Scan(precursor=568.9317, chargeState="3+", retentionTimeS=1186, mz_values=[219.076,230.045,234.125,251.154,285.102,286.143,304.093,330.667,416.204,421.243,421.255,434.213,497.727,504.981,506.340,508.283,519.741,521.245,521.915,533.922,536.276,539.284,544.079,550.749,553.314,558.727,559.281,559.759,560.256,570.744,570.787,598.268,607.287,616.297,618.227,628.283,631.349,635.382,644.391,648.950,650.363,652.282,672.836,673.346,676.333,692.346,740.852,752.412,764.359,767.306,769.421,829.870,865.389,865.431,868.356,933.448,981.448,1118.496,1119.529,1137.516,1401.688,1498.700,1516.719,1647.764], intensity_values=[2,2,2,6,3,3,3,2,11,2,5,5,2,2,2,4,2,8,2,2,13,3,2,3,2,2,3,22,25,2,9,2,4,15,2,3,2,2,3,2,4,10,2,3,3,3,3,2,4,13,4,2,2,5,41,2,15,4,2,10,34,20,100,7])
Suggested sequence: GMDGLLHITDMSW(ox)GR
ID confidence: 85%
Alternative assignments: GMDGLLHITDM(ox)SWGR (15%)
Too few site-determining ions to place the modification firmly.
Mods: oxidation on W13
Elemental formula: C72H113N21O23S2
Precursor mass error: -1.6 ppm
Protein match: 30S ribosomal protein S1 (Amuc_0247, B2UME1)
Protein positions: 207-221
Species: Akkermansia muciniphila
Observed mass: 1703.773 Da
Residues the ladder does not order: W13-R15
Fragment matches for the leading candidate:
mz,ion
304.093,b3
416.204,y3-H2O
421.255,internal-GLLH
434.213,y3
521.245,y4
550.749,y9-H2O²⁺
559.759,y9²⁺
560.256,y9²⁺ 13C
607.287,y10-H2O²⁺
616.297,y10²⁺
652.282,y5
672.836,y11²⁺
692.346,y12-H2O²⁺
767.306,y6
868.356,y7
981.448,y8
1118.496,y9
1401.688,y12
1498.700,y13-H2O
1516.719,y13
1647.764,y14

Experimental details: Origin (species): Akkermansia muciniphila ATCC BAA-835. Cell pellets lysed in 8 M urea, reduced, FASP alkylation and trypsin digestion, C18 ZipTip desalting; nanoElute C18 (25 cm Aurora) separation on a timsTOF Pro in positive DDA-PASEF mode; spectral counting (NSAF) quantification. Sample details: strain: ATCC BAA-835; treatment: monoculture; medium: BHI base medium; material: cell pellet; time: 24 h. The protease used was trypsin. Measurements were performed with timsTOF Pro as the instrument.